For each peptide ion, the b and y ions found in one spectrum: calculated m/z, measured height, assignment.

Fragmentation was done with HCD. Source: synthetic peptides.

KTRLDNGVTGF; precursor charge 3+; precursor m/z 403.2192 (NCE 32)
166.086 | 100 y1+
223.108 | 28 y2+
324.155 | 2 y3+
364.706 | 2 b6++
386.251 | 2 b3+
393.217 | 18 b7++
442.751 | 3 b8++
521.786 | 3 b10++
614.362 | 6 b5+
728.405 | 7 b6+
785.426 | 33 b7+
884.495 | 6 b8+

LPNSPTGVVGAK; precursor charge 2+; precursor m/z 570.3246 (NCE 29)
147.113 | 9 y1+
211.144 | 11 b2+
275.171 | 5 y3+
325.187 | 6 b3+
364.719 | 3 y8++
374.240 | 3 y4+
408.235 | 3 y9++
412.219 | 10 b4+
509.272 | 2 b5+
513.783 | 100 y11++
728.430 | 29 y8+
815.462 | 17 y9+
929.505 | 23 y10+
1026.558 | 4 y11+

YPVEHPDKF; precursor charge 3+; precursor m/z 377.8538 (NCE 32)
166.086 | 66 y1+
253.634 | 51 y4++
294.181 | 88 y2+
322.164 | 25 y5++
409.208 | 33 y3+
436.219 | 33 y7++
484.745 | 19 y8++
506.261 | 100 y4+
643.320 | 22 y5+
772.362 | 37 y6+
871.431 | 37 y7+

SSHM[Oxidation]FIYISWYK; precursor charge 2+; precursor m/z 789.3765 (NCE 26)
147.113 | 20 y1+
175.071 | 2 b2+
310.176 | 38 y2+
312.130 | 40 b3+
459.166 | 28 b4+
496.255 | 15 y3+
498.236 | 1 b8++
541.752 | 2 b9++
583.287 | 41 y4+
606.234 | 19 b5+
633.815 | 2 y9++
696.372 | 12 y5+
702.344 | 100 y10++
716.324 | 1 b11++
719.318 | 24 b6+
745.860 | 12 y11++
859.435 | 37 y6+
882.381 | 15 b7+
972.519 | 20 y7+
995.466 | 16 b8+
1082.498 | 10 b9+
1119.587 | 40 y8+
1266.623 | 30 y9+
1268.577 | 5 b10+
1431.640 | 3 b11+

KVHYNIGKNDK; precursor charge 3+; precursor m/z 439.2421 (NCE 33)
147.113 | 58 y1+
321.672 | 29 b5++
365.230 | 27 b3+
376.183 | 36 y3+
528.293 | 22 b4+
544.778 | 73 y9++
561.299 | 100 y5+
642.336 | 29 b5+
674.383 | 34 y6+
788.426 | 39 y7+
951.489 | 31 y8+

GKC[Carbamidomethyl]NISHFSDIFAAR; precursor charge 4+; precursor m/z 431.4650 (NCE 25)
159.100 | 3 y3++
175.119 | 9 y1+
186.124 | 4 b2+
232.634 | 14 y4++
246.156 | 18 y2+
317.193 | 72 y3+
346.154 | 1 b3+
399.190 | 2 b7++
460.197 | 1 b4+
464.262 | 39 y4+
472.724 | 4 b8++
516.240 | 3 b9++
573.281 | 4 b5+
573.753 | 100 b10++
630.296 | 25 b11++
660.313 | 1 b6+
703.830 | 2 b12++
797.372 | 3 b7+
1146.500 | 4 b10+

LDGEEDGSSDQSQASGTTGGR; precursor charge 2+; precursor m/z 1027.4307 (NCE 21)
175.119 | 9 y1+
232.140 | 13 y2+
289.162 | 46 y3+
390.210 | 44 y4+
415.182 | 16 b4+
491.257 | 17 y5+
544.225 | 22 b5+
548.279 | 69 y6+
635.311 | 100 y7+
659.252 | 52 b6+
706.348 | 77 y8+
716.273 | 11 b7+
803.305 | 25 b8+
820.343 | 21 y17++
834.406 | 34 y9+
884.864 | 5 y18++
890.337 | 11 b9+
913.375 | 79 y19++
921.438 | 67 y10+
970.889 | 17 y20++
1005.364 | 38 b10+
1049.497 | 38 y11+
1133.423 | 28 b11+
1164.524 | 35 y12+
1220.455 | 14 b12+
1251.556 | 47 y13+
1338.588 | 18 y14+
1348.514 | 28 b13+
1395.609 | 53 y15+
1419.551 | 32 b14+
1506.583 | 19 b15+
1510.636 | 32 y16+
1563.604 | 4 b16+
1639.679 | 10 y17+
1664.652 | 10 b17+
1765.699 | 6 b18+

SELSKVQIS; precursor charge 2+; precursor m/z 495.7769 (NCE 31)
106.050 | 18 y1+
217.082 | 100 b2+
219.134 | 21 y2+
330.166 | 11 b3+
331.198 | 2 y6++
347.193 | 5 y3+
386.714 | 4 b7++
387.740 | 3 y7++
417.198 | 4 b4+
443.256 | 9 b8++
446.261 | 3 y4+
545.293 | 4 b5+
574.356 | 9 y5+
644.361 | 16 b6+
661.388 | 46 y6+
772.420 | 39 b7+
774.472 | 49 y7+
885.504 | 5 b8+

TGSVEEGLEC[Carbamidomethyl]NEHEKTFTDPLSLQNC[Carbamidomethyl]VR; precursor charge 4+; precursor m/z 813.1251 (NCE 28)
159.076 | 27 b2+
175.119 | 20 y1+
246.108 | 28 b3+
274.187 | 5 y2+
345.177 | 7 b4+
395.205 | 8 y6++
434.218 | 6 y3+
474.219 | 8 b5+
543.790 | 18 y9++
548.261 | 41 y4+
603.262 | 6 b6+
660.284 | 9 b7+
676.320 | 58 y5+
789.404 | 40 y6+
876.436 | 100 y7+
902.410 | 7 b9+
989.520 | 12 y8+
1082.460 | 10 b19++
1086.572 | 45 y9+
1201.599 | 8 y10+
1302.647 | 8 y11+

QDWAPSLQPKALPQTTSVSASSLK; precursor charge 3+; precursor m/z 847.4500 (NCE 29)
147.113 | 9 y1+
244.093 | 38 b2+
347.229 | 5 y3+
430.172 | 42 b3+
434.261 | 6 y4+
501.209 | 15 b4+
505.298 | 4 y5+
592.330 | 22 y6+
603.322 | 19 y12++
659.864 | 5 y13++
691.398 | 7 y7+
778.430 | 12 y8+
798.378 | 5 b7+
807.957 | 30 y16++
879.478 | 14 y9+
972.044 | 5 y19++
980.526 | 19 y10+
1020.570 | 100 y20++
1056.089 | 26 y21++
1108.584 | 6 y11+
1149.129 | 11 y22++
1205.637 | 74 y12+
1206.642 | 49 y23++
1222.621 | 7 b11+
1318.721 | 18 y13+
1389.758 | 9 y14+
1614.906 | 19 y16+

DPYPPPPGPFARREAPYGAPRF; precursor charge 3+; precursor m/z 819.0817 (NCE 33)
166.086 | 3 y1+
213.087 | 95 b2+
376.150 | 36 b3+
404.211 | 1 y7++
419.240 | 8 y3+
473.203 | 22 b4+
490.277 | 2 y4+
547.299 | 4 y5+
570.256 | 2 b5+
582.301 | 7 y10++
660.352 | 3 y11++
695.871 | 1 y12++
789.397 | 2 b14++
807.415 | 10 y7+
817.931 | 4 y14++
846.442 | 4 y15++
878.452 | 17 y8+
894.968 | 26 y16++
943.495 | 76 y17++
992.021 | 100 y18++
1007.495 | 6 y9+
1040.547 | 94 y19++
1122.079 | 8 y20++

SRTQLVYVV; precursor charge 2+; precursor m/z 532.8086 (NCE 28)
118.086 | 9 y1+
217.155 | 19 y2+
244.140 | 1 b2+
293.669 | 3 b5++
343.203 | 13 b6++
345.188 | 1 b3+
380.218 | 3 y3+
424.735 | 12 b7++
473.247 | 2 b4+
474.269 | 2 b8++
586.331 | 16 b5+
685.399 | 64 b6+
821.477 | 3 y7+
848.462 | 100 b7+
947.531 | 24 b8+

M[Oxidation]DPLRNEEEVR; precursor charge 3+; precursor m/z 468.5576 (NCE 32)
175.119 | 9 y1+
263.070 | 8 b2+
274.187 | 22 y2+
360.122 | 1 b3+
403.230 | 7 y3+
466.233 | 8 y7++
522.775 | 17 y8++
532.273 | 7 y4+
571.302 | 100 y9++
628.815 | 8 y10++
629.308 | 4 b5+
661.315 | 2 y5+
775.358 | 5 y6+